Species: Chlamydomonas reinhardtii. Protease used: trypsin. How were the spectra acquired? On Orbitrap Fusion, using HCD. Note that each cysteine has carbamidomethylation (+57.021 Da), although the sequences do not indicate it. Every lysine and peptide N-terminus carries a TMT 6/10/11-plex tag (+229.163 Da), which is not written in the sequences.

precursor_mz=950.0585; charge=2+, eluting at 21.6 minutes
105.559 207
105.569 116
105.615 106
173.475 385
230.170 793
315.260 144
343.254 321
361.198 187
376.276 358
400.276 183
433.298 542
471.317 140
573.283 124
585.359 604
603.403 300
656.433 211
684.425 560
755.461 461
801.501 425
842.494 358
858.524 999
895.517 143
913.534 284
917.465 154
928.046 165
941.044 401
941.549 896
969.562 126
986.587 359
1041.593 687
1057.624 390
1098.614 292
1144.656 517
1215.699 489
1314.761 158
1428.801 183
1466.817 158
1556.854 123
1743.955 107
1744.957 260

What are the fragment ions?
376.276 → y1
433.298 → y2
603.403 → y4
801.501 → y6
858.524 → y7
986.587 → y8
1057.624 → y9
1144.656 → y10
1215.699 → y11
1314.761 → y12
1428.801 → y13
1556.854 → y15
343.254 → b1
400.276 → b2
471.317 → b3
585.359 → b4
684.425 → b5
755.461 → b6
842.494 → b7
913.534 → b8
1041.593 → b9
1098.614 → b10
1466.817 → b14
969.562 → y8-NH3
895.517 → b8-H2O
315.260 → a1
656.433 → a5
941.044 → precursor-H2O++
941.549 → precursor-NH3++
230.170 → tag ion

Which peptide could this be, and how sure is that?
LGANVASAQGPTGLGK (prob. 0.99)

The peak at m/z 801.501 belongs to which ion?
m/z: 801.501 | Ion: y6 | Description: the last 6 residues (PTGLGK), charge 1+

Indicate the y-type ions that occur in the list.
y1, y2, y4, y6, y7, y8, y9, y10, y11, y12, y13 and y15.

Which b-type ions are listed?
b1, b2, b3, b4, b5, b6, b7, b8, b9, b10 and b14.

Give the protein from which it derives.
Photosystem II CP43 reaction center protein (psbC, P10898), residues 312 to 327.